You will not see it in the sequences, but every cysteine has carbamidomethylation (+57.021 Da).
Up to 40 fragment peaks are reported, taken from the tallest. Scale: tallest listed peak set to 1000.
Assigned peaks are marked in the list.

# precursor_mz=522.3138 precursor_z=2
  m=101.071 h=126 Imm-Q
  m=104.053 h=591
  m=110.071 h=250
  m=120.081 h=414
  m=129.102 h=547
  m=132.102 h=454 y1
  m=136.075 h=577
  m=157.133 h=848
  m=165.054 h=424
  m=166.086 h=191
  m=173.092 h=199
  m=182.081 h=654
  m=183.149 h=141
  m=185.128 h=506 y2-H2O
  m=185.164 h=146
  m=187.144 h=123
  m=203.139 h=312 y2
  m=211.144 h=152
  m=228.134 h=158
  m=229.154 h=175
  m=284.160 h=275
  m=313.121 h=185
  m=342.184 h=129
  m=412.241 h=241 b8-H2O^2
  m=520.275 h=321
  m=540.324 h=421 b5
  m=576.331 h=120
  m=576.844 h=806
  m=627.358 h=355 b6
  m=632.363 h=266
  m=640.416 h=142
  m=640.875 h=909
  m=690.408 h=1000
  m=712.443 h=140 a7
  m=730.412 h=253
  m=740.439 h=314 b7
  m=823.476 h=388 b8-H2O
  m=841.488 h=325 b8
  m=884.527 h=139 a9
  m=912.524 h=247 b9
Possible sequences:
- RVQGVSLTAL [99%]
PTMs: none
Molecular formula: C45H82N14O14
Monoisotopic mass: 1042.6135 Da
Share of listed intensity explained: 28%
Cleavages seen: 5 of 9
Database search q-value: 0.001
Species: Homo sapiens
Residues the ladder does not order: R1-V5

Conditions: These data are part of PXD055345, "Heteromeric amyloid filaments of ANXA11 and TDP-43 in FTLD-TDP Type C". Species: Homo sapiens. For digestion, chymotrypsin was used. Tandem mass spectra were obtained on Q Exactive Plus by means of HCD fragmentation.